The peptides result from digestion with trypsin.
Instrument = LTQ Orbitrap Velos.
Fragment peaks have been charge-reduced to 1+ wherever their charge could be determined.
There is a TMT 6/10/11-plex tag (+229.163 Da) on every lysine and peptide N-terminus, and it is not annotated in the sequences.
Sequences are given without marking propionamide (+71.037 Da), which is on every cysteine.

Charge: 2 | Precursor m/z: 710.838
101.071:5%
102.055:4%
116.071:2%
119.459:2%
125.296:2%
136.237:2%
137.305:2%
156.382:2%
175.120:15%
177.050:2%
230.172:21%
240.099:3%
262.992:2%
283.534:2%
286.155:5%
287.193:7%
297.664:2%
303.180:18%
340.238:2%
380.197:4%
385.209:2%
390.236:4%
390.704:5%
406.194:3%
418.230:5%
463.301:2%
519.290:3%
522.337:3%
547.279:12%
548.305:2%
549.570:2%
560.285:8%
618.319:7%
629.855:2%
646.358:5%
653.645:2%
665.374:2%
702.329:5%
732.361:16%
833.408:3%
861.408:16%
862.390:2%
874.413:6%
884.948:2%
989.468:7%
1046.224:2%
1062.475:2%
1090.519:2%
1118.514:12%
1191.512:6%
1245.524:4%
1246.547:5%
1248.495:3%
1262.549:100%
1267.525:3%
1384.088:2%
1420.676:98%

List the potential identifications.
GMEANEQEQR
Reliability: 0.99

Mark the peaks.
1420.676: precursor | 230.172: tag ion | 303.180: y2 | 861.408: b6 | 732.361: b5 | 175.120: y1 | 1118.514: b8 | 547.279: b3 | 560.285: y4 | 287.193: b1 | 989.468: b7 | 618.319: b4 | 874.413: y7 | 101.071: Imm-Q | 702.329: precursor-NH3 2+ | 418.230: b2 | 1246.547: b9 | 286.155: y2-NH3 | 102.055: Imm-E | 390.236: a2 | 833.408: a6 | 519.290: a3 | 1090.519: a8

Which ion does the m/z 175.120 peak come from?
m/z: 175.120 | Ion: y1 | Description: the last residue (R), charge 1+

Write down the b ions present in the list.
b1, b2, b3, b4, b5, b6, b7, b8 and b9.

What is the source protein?
Neuferricin (Cyb5d2, Q5SSH8), residues 158 to 167.

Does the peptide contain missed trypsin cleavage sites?
There are none.